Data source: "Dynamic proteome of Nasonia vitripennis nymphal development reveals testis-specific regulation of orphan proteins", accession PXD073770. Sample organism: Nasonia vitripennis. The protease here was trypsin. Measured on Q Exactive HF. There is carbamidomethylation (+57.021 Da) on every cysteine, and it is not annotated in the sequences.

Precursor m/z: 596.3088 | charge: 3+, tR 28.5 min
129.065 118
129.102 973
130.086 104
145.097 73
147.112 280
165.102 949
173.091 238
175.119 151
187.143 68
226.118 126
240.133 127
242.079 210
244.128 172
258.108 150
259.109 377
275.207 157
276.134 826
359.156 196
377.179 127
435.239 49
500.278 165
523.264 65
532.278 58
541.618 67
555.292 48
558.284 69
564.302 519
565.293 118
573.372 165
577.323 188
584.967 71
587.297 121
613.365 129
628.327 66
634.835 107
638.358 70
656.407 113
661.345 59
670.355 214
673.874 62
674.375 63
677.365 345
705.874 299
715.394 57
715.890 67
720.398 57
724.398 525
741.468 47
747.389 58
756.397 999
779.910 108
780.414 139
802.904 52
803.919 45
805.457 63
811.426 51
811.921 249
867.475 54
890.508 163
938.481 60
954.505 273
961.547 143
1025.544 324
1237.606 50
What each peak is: 756.397 is y14++ | 129.102 is y1-H2O+ | 276.134 is b2+ | 724.398 is y14-CH4SO++ | 259.109 is b2-NH3+ | 1025.544 is y9+ | 705.874 is y13++ | 147.112 is y1+ | 954.505 is y8+ | 173.091 is internal TA | 670.355 is y12++ | 359.156 is internal TAAD | 577.323 is y10++ | 244.128 is internal DK | 573.372 is y5+ | 890.508 is y8-CH4SO+ | 275.207 is y2+ | 258.108 is internal AAD | 961.547 is y9-CH4SO+ | 377.179 is b3+ | 656.407 is y6-CH4SO+ | 634.835 is y11++ | 130.086 is y1-NH3+ | 145.097 is internal TA-CO | 638.358 is y12-CH4SO++ | 674.375 is y13-CH4SO++ 13C | 673.874 is y13-CH4SO++ | 661.345 is y12-H2O++ | 747.389 is y14-H2O++ | 867.475 is y7+ | 811.426 is y15-H2O++
Peptide call: FQTAADKASFM[Oxidation]GQLKK 0.99
Theoretical neutral mass: 1785.9084 Da; Matched intensity: 62%; Bonds covered: 11 of 15; Observed mass: 1785.905 Da